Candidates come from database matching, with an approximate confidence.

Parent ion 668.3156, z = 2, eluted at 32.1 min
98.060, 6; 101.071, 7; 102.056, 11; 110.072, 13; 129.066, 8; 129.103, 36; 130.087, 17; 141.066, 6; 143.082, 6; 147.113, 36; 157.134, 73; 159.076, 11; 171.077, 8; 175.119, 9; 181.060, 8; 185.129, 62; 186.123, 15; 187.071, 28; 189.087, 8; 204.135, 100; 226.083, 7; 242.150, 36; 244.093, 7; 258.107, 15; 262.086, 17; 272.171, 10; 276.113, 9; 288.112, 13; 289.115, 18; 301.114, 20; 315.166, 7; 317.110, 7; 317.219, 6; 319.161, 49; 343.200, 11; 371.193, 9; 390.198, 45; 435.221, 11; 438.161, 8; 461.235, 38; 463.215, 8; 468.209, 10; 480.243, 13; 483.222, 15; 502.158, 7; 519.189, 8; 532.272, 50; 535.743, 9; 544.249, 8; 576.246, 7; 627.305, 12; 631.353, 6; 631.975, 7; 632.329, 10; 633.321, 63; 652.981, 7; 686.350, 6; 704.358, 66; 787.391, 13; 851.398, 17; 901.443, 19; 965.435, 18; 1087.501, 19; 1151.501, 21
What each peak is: 101.07 [AG-CO internal], 102.06 [imm. E], 129.07 [AG internal], 129.10 [y1-H2O], 130.09 [y1-NH3], 143.08 [AA internal], 147.11 [y1], 157.13 [a2], 159.08 [GE-CO internal], 185.13 [b2], 186.12 [y2-H2O], 187.07 [GE internal], 204.14 [y2], 226.08 [EN-H2O internal], 242.15 [b3], 244.09 [EN internal], 258.11 [AGE internal], 262.09 [NM[Oxidation] internal], 301.11 [GEN internal], 315.17 [ATAA internal], 319.16 [y3], 343.20 [a4], 371.19 [b4], 390.20 [y4], 461.24 [y5], 468.21 [b5-NH3], 483.22 [y10²⁺], 532.27 [y6], 633.32 [y7], 686.35 [y8-H2O], 704.36 [y8], 787.39 [y9-CH4SO], 851.40 [y9], 901.44 [y10-CH4SO], 965.44 [y10], 1087.50 [y12-CH4SO], 1151.50 [y12]
Putative peptide: LAGENM[Oxidation]ATAAADGK
Certainty: very high, 99%
Precursor error: +2.3 ppm
Share of listed intensity explained: 80%
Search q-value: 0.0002
Precursor neutral mass: 1334.617 Da
Residues the ladder does not order: L1-A2

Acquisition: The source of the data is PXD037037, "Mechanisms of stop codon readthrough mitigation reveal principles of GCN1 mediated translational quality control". Organisms in this study: Caenorhabditis elegans and Homo sapiens. The proteins underwent trypsin digestion. MS instrument: Q Exactive HF | fragmentation: HCD.